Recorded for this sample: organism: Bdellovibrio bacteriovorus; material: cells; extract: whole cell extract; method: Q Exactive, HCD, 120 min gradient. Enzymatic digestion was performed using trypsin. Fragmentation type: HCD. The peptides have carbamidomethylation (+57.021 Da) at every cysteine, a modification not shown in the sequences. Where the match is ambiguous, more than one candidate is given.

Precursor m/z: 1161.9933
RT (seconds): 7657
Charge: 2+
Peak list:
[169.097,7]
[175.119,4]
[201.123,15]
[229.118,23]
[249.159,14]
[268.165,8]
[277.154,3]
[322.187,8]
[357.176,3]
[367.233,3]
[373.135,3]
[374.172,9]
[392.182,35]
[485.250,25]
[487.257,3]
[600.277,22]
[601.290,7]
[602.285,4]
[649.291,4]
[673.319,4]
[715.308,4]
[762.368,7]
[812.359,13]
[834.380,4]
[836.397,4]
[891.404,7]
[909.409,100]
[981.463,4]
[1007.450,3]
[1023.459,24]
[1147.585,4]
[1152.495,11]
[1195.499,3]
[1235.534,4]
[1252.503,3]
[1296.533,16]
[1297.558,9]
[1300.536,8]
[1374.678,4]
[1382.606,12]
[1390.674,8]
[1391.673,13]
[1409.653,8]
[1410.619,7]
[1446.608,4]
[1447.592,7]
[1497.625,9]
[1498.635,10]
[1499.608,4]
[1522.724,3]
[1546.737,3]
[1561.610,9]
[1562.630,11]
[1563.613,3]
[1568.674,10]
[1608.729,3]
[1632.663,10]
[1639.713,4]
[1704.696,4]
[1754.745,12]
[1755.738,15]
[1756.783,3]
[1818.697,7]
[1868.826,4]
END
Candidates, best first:
1. EVYIDAADFM(+15.99)ENPPDDYFR (near certain)
Modified residues: oxidation on M10
Calculated mass: 2321.9787 Da
Share of listed intensity explained: 67%
Source protein: Glutamine--tRNA ligase (glnS, A0A1Z3N9S1)
Location: 390-408
Assigned peaks:
  175.12 y1
  322.19 y2
  485.25 y3
  600.28 y4
  715.31 y5
  812.36 y6
  909.41 y7
  1023.46 y8
  1152.50 y9
  1446.61 y11
  1561.61 y12
  1632.66 y13
  229.12 b2
  392.18 b3
  762.37 b7
  1300.54 b11
  891.40 y7-H2O
  1235.53 y10-CH4SO
  1382.61 y11-CH4SO
  1497.63 y12-CH4SO
  1568.67 y13-CH4SO
  374.17 b3-H2O
  487.26 b4-H2O
  602.29 b5-H2O
  673.32 b6-H2O
  201.12 a2
  249.16 internal-YI-CO
  277.15 internal-YI
  373.14 internal-DAAD
  1498.64 y12-CH4SO isotope